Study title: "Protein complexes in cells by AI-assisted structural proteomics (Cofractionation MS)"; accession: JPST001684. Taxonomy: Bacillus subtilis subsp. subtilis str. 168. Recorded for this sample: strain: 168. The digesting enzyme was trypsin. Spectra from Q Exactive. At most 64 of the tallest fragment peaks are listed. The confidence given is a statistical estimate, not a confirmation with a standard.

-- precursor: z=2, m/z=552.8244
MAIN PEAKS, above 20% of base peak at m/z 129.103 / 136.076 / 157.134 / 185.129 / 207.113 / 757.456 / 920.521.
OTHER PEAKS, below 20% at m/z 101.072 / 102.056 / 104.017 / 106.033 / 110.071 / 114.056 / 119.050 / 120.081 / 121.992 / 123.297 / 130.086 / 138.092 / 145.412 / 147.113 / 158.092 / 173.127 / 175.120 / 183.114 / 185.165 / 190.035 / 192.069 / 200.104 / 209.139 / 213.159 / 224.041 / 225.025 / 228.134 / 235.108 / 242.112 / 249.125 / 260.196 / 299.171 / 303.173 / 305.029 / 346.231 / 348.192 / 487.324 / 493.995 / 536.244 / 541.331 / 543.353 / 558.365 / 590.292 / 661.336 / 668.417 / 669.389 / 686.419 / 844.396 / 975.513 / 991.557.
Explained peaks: 147.113 [y1], 260.196 [y2], 487.324 [y4], 558.365 [y5], 686.419 [y6], 757.456 [y7], 920.521 [y8], 991.557 [y9], 185.129 [b2], 348.192 [b3], 129.103 [y1-H2O], 130.086 [y1-NH3], 541.331 [y5-NH3], 669.389 [y6-NH3], 157.134 [a2], 200.104 [internal AQ], 207.113 [internal AY-CO], 228.134 [internal NL], 235.108 [internal AY], 299.171 [internal ANL], 101.072 [imm(Q)], 136.076 [imm(Y)]
Assignment: IAYAQANLLK
Reliability: 0.99
Elemental formula: C51H85N13O14; Calculated mass: 1103.6339 Da; Error: +0.3 ppm; Share of listed intensity explained: 73%; Bonds covered: 8 of 9; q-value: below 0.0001; Protein match: Uncharacterized protein YtxK (ytxK, P37876); Protein's organism: Bacillus subtilis; Order not fixed by the main ion series: N7-L8